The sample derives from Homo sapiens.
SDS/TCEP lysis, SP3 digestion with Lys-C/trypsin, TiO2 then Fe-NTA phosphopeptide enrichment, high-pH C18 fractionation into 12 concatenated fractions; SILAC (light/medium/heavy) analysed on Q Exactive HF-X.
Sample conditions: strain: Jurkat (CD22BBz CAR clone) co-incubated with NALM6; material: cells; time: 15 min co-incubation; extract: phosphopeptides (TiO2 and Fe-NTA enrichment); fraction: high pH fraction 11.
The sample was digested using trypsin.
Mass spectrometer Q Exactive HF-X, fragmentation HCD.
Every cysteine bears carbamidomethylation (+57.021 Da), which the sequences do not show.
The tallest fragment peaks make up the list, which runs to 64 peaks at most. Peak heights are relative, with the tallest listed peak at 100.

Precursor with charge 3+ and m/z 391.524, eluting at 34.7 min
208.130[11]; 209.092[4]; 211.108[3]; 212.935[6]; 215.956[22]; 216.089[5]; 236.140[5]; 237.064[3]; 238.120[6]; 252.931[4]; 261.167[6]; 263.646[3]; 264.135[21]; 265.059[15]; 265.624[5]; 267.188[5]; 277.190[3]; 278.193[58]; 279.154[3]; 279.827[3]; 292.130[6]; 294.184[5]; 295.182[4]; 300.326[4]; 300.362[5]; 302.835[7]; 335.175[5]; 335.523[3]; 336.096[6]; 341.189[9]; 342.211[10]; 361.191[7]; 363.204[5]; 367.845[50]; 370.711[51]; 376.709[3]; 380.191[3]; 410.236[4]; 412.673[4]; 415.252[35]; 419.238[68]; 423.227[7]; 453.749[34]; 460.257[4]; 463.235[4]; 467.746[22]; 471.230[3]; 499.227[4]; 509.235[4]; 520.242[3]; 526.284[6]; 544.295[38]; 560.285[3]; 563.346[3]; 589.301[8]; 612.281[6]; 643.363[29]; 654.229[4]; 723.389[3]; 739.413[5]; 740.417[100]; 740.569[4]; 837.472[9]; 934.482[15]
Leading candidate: APS(+79.97)PPVEHPR(+6.02)
Confidence: high, 99%
Molecular formula: C42[13C]6H76N15O17P; Matched intensity: 72%; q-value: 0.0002; Protein match: Proline and serine-rich protein 2 (PROSER2, Q86WR7); Order taken from the database: P2-S3, P9-R10
Interpreted peaks: 208.130 [y3++], 237.064 [PS(+79.97)-CO internal], 238.120 [b3-H3PO4], 261.167 [y2-NH3], 263.646 [y4-H2O++], 264.135 [y4-NH3++], 265.059 [PS(+79.97) internal], 278.193 [y2], 279.827 [y7+++], 294.184 [PPV internal], 335.175 [b4-H3PO4], 336.096 [b3], 367.845 [y9+++], 370.711 [y6++], 410.236 [y7-H2O++], 415.252 [y3], 419.238 [y7++], 423.227 [PPVE internal], 453.749 [y8-H3PO4++], 526.284 [y4-H2O], 544.295 [y4], 560.285 [PPVEH internal], 643.363 [y5], 723.389 [y6-NH3], 740.417 [y6], 837.472 [y7]